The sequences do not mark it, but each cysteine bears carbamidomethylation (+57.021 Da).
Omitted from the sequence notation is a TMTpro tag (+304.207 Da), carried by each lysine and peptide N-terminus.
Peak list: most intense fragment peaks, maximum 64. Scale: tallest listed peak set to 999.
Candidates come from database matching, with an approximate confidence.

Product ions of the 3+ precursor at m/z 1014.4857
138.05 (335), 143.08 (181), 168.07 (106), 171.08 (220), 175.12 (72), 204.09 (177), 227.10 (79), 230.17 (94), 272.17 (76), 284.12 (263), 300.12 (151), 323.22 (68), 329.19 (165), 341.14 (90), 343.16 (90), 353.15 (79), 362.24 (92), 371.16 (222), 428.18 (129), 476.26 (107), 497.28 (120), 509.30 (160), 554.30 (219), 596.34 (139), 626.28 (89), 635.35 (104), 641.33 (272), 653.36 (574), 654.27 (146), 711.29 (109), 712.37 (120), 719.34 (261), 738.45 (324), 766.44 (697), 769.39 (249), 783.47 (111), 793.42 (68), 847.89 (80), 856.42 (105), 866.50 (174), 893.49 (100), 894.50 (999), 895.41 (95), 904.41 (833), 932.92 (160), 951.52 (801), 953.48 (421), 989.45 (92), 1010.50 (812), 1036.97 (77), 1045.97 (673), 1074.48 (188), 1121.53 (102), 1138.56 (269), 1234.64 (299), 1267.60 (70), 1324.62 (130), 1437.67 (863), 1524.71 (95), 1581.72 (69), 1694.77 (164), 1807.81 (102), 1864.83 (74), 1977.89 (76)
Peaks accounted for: 175.12 is y1+ +R | 272.17 is y2+ +P | 329.19 is y3+ +G | 497.28 is y5+ +PA | 554.30 is y6+ +G | 641.33 is y7+ +S | 712.37 is y8+ +A | 769.39 is y9+ +G | 856.42 is y10+ +S | 953.48 is y11+ +P | 1010.50 is y12+ +G | 1138.56 is y13+ +Q | 1267.60 is y14+ +E | 1324.62 is y15+ +G | 1437.67 is y16+ +P[Oxidation] | 719.34 is y16++ | 1524.71 is y17+ +S | 1581.72 is y18+ +G | 1694.77 is y19+ +P[Oxidation] | 847.89 is y19++ | 1807.81 is y20+ +P[Oxidation] | 904.41 is y20++ | 1864.83 is y21+ +G | 932.92 is y21++ | 1977.89 is y22+ +P[Oxidation] | 989.45 is y22++ | 1045.97 is y23++ +P[Oxidation] | 1074.48 is y24++ +G | 362.24 is b1+ +G | 509.30 is b2+ +F | 596.34 is b3+ +S | 653.36 is b4+ +G | 766.44 is b5+ +L | 894.50 is b6+ +Q | 951.52 is b7+ +G | 1234.64 is b10+ +P[Oxidation]P[Oxidation]G | 1121.53 is y13-NH3+ | 895.41 is y20-H2O++ | 1036.97 is y23-H2O++ | 635.35 is b4-H2O+ | 738.45 is a5+ | 866.50 is a6+ | 143.08 is int(GP[Oxidation]-CO) | 171.08 is int(GP[Oxidation]) | 227.10 is int(P[Oxidation]P[Oxidation]) | 284.12 is int(GP[Oxidation]P[Oxidation]) | 300.12 is int(P[Oxidation]GE) | 341.14 is int(GP[Oxidation]P[Oxidation]G) | 371.16 is int(P[Oxidation]P[Oxidation]GS) | 428.18 is int(P[Oxidation]GEQ)
Possible peptides: {"GFSGLQGP[Oxidation]P[Oxidation]GP[Oxidation]P[Oxidation]GSP[Oxidation]GEQGPSGASGPAGPR": 0.90}
Formula: C122[13C]7H198N36[15N]2O47
Monoisotopic mass: 3040.4447 Da
Protein: Collagen alpha-1(I) chain (COL1A1, P02452)
Taxon: Homo sapiens
Neutral mass: 3040.435 Da

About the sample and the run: This sample is of Homo sapiens origin. Peptides were produced with trypsin as the protease. Acquisition details: instrument Orbitrap Exploris 480, fragmentation HCD.